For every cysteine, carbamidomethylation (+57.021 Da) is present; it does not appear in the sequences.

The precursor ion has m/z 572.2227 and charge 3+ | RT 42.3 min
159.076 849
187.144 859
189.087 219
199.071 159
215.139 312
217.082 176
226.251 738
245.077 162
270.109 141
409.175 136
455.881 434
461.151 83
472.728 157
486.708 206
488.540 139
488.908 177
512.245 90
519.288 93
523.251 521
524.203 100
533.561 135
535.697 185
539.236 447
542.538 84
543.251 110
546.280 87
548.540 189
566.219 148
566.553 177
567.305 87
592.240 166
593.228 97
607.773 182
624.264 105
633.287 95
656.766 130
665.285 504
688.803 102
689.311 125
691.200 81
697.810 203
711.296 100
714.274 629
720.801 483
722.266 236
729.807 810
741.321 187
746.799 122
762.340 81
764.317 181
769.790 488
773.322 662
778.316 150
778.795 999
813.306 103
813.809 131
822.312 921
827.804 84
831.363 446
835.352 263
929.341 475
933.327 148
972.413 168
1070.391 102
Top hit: ASEDELHLES[Phospho]DM[Oxidation]DK, high
Mods: phosphorylation on S10 and oxidation on M12; Chemical formula: C65H104N17O33PS
Annotated peaks: b2 at 159.076 | internal SE-CO at 189.087 | internal SE-H2O at 199.071 | internal SE at 217.082 | internal ED at 245.077 | b3-H2O at 270.109 | y3 at 409.175 | internal SEDE at 461.151 | y8-H3PO4++ at 486.708 | y4 at 524.203 | y8++ at 535.697 | y9-H3PO4++ at 543.251 | y13+++ at 548.540 | precursor-H2O+++ at 566.219 | precursor-NH3+++ at 566.553 | y9++ at 592.240 | y5-H3PO4 at 593.228 | y10-H3PO4++ at 607.773 | y10++ at 656.766 | y11-H3PO4++ at 665.285 | y5 at 691.200 | y11++ at 714.274 | y6-H3PO4 at 722.266 | y12-H3PO4++ at 729.807 | y12-CH4SO++ at 746.799 | b7-H2O at 764.317 | y12-H2O++ at 769.790 | y13-H3PO4++ at 773.322 | y12++ at 778.795 | y13-H2O++ at 813.306 | y13-H2O++ isotope at 813.809 | y13++ at 822.312 | y7-H3PO4 at 835.352 | y7 at 933.327 | y8-H3PO4 at 972.413 | y8 at 1070.391

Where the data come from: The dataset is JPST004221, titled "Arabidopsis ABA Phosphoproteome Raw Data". Species: Arabidopsis thaliana. Conditions of this sample: strain: Col-0; genotype: wild type; material: root; treatment: abscisic acid (ABA); dose: 50 µM; time: 0 min; extract: phosphopeptide enrichment (HAMMOC). The peptides result from digestion with trypsin. Acquisition details: instrument Q Exactive, fragmentation HCD.